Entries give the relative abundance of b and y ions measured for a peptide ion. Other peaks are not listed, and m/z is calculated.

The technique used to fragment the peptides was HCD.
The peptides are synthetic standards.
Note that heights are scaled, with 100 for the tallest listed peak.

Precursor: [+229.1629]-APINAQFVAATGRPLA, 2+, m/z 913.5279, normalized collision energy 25
300.192 <12> <y3>
301.207 <100> <b1>
398.260 <2> <b2>
511.344 <7> <b3>
513.314 <5> <y5>
614.362 <6> <y6>
625.387 <7> <b4>
685.399 <7> <y7>
696.424 <6> <b5>
756.436 <11> <y8>
763.428 <32> <y15^2+>
763.936 <66> <b13^2+>
824.483 <8> <b6>
855.505 <9> <y9>
869.004 <21> <b15^2+>
971.551 <4> <b7>
1002.573 <8> <y10>
1070.620 <6> <b8>
1141.657 <4> <b9>
1201.669 <5> <y12>
1212.694 <5> <b10>
1313.741 <2> <b11>
1315.712 <7> <y13>
1525.849 <36> <y15>
1526.864 <26> <b13>

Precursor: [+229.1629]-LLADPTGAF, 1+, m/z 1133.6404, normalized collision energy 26
343.254 <4> <b1>
456.338 <8> <b2>
492.245 <4> <y5>
527.375 <10> <b3>
607.272 <1> <y6>
642.402 <100> <b4>
739.455 <1> <b5>
791.393 <2> <y8>
840.503 <5> <b6>
897.524 <5> <b7>
968.561 <17> <b8>

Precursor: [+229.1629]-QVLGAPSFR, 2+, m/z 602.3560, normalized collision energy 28
175.119 <86> <y1>
322.187 <8> <y2>
358.229 <100> <b1>
457.297 <51> <b2>
506.272 <15> <y4>
570.381 <31> <b3>
577.309 <5> <y5>
627.403 <25> <b4>
634.331 <26> <y6>
698.440 <54> <b5>
747.415 <20> <y7>
846.483 <14> <y8>
882.525 <6> <b7>

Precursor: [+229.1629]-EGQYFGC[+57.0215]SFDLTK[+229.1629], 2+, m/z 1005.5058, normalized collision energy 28
359.213 <36> <b1>
376.276 <44> <y1>
416.234 <10> <b2>
477.323 <30> <y2>
544.293 <34> <b3>
590.407 <100> <y3>
705.434 <16> <y4>
707.356 <33> <b4>
733.863 <1> <y10^2+>
852.503 <9> <y5>
854.425 <27> <b5>
911.446 <8> <b6>
939.535 <14> <y6>
1071.477 <9> <b7>
1099.566 <8> <y7>
1156.587 <24> <y8>
1158.509 <6> <b8>
1303.655 <16> <y9>
1305.577 <4> <b9>
1420.604 <38> <b10>
1466.719 <9> <y10>
1533.688 <6> <b11>
1634.736 <7> <b12>
1651.799 <9> <y12>

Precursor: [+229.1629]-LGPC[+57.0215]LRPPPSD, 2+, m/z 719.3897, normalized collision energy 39
221.077 <2> <y2>
318.130 <25> <y3>
343.254 <65> <b1>
400.276 <38> <b2>
415.182 <88> <y4>
463.776 <37> <b6^2+>
497.328 <2> <b3>
512.235 <100> <y5>
512.302 <6> <b7^2+>
519.755 <1> <y9^2+>
560.829 <4> <b8^2+>
609.355 <4> <b9^2+>
652.871 <12> <b10^2+>
657.359 <27> <b4>
668.336 <6> <y6>
770.443 <17> <b5>
781.420 <5> <y7>
926.544 <15> <b6>
941.451 <3> <y8>
1038.504 <16> <y9>
1095.525 <52> <y10>

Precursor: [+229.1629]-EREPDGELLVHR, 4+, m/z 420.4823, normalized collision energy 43
156.593 <12> <y2^2+>
175.119 <89> <y1>
206.127 <4> <y3^2+>
258.161 <12> <b2^2+>
312.178 <60> <y2>
322.682 <16> <b3^2+>
359.213 <6> <b1>
371.208 <6> <b4^2+>
411.246 <64> <y3>
412.243 <13> <y7^2+>
428.722 <100> <b5^2+>
457.232 <41> <b6^2+>
515.314 <4> <b2>
521.754 <84> <b7^2+>
524.330 <18> <y4>
578.296 <6> <b8^2+>
637.414 <2> <y5>
644.357 <2> <b3>
856.436 <6> <b5>
913.458 <3> <b6>
1042.500 <8> <b7>

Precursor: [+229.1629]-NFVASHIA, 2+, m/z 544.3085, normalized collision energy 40
203.139 <6> <y2>
340.198 <4> <y3>
344.213 <24> <b1>
443.243 <6> <b6^2+>
491.282 <59> <b2>
590.350 <61> <b3>
661.387 <87> <b4>
748.419 <100> <b5>
885.478 <3> <b6>

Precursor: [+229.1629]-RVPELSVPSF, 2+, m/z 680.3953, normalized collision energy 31
166.086 <13> <y1>
253.118 <27> <y2>
350.171 <100> <y3>
386.271 <10> <b1>
412.763 <6> <b5^2+>
449.239 <4> <y4>
456.279 <43> <b6^2+>
485.340 <5> <b2>
505.813 <48> <b7^2+>
554.340 <12> <b8^2+>
597.856 <32> <b9^2+>
711.435 <12> <b4>
911.551 <49> <b6>
1010.620 <91> <b7>

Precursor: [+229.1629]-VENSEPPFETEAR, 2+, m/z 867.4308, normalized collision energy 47
175.119 <89> <y1>
246.156 <100> <y2>
329.239 <61> <b1>
375.199 <6> <y3>
458.281 <44> <b2>
476.246 <22> <y4>
572.324 <29> <b3>
605.289 <5> <y5>
659.356 <26> <b4>
752.357 <3> <y6>
788.399 <33> <b5>
849.410 <6> <y7>
885.452 <4> <b6>
946.463 <24> <y8>

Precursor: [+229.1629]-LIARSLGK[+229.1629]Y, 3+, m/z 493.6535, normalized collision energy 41
182.081 <6> <y1>
342.242 <20> <b4^2+>
343.254 <57> <b1>
385.758 <4> <b5^2+>
456.338 <66> <b2>
470.811 <4> <b7^2+>
476.793 <3> <y6^2+>
512.311 <7> <y7^2+>
527.375 <38> <b3>
539.339 <19> <y2>
568.853 <16> <y8^2+>
596.361 <100> <y3>
683.477 <3> <b4>
709.445 <26> <y4>
770.509 <2> <b5>
796.477 <35> <y5>
940.614 <11> <b7>
1136.699 <2> <y8>

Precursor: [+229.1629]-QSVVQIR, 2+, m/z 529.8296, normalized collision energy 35
175.119 <88> <y1>
288.203 <8> <y2>
358.229 <35> <b1>
416.262 <8> <y3>
445.261 <38> <b2>
515.330 <15> <y4>
544.329 <100> <b3>
614.398 <12> <y5>
643.398 <88> <b4>
701.430 <46> <y6>
771.456 <81> <b5>

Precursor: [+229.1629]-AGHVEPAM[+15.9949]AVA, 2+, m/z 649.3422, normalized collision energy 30
189.123 <2> <y2>
362.203 <12> <b5^2+>
407.196 <1> <y4>
410.729 <6> <b6^2+>
446.248 <21> <b7^2+>
495.288 <6> <b3>
519.766 <78> <b8^2+>
555.284 <100> <b9^2+>
575.286 <9> <y6>
594.356 <9> <b4>
604.818 <22> <b10^2+>
723.399 <52> <b5>
891.489 <5> <b7>
1038.524 <2> <b8>
1109.561 <1> <b9>